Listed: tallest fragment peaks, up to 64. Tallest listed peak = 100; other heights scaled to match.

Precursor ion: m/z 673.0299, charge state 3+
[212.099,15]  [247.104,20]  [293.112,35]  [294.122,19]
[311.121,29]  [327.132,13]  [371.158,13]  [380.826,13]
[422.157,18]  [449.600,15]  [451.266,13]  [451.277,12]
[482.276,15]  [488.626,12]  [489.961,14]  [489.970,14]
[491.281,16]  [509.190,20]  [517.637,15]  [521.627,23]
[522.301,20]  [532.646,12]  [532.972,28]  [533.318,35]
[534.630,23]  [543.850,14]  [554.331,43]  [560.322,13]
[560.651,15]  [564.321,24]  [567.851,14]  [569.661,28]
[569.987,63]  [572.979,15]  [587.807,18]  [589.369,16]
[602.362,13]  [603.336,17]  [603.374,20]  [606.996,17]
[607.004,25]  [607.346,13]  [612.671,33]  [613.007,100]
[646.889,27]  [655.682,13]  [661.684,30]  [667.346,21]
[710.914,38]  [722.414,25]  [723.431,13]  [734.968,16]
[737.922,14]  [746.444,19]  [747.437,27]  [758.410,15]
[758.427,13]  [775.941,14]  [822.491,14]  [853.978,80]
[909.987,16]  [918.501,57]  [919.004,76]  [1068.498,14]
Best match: TVGPKAPAVGKKASQASQEY (strong)
Elemental formula: C88H145N25O29
Bond coverage: 9 of 19
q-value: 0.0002
Protein: Histone H2AX (H2ax, P27661)
Organism: Mus musculus
Observed mass: 2016.068 Da
Stretches of unproven order: T1-A6, P7-A8, V9-K12, S17-Q18
Peak identities: 853.978 -> b18 2+, 919.004 -> b19 2+ M+1, 918.501 -> b19 2+, 554.331 -> b6, 710.914 -> b15 2+, 293.112 -> y2-H2O, 311.121 -> y2, 646.889 -> b14 2+, 722.414 -> b8, 667.346 -> precursor-NH3 3+, 509.190 -> y4-NH3, 603.374 -> b13 2+, 746.444 -> b16 2+, 422.157 -> y3-NH3, 909.987 -> b19-NH3 2+, 737.922 -> b16-NH3 2+, 567.851 -> b12 2+

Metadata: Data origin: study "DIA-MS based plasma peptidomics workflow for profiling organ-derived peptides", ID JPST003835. The sample was sourced from Mus musculus. Conditions of this sample: material: cerebellum; extract: endogenous peptide extract. Measurement was carried out with no protease digestion. Instrument used: timsTOF HT.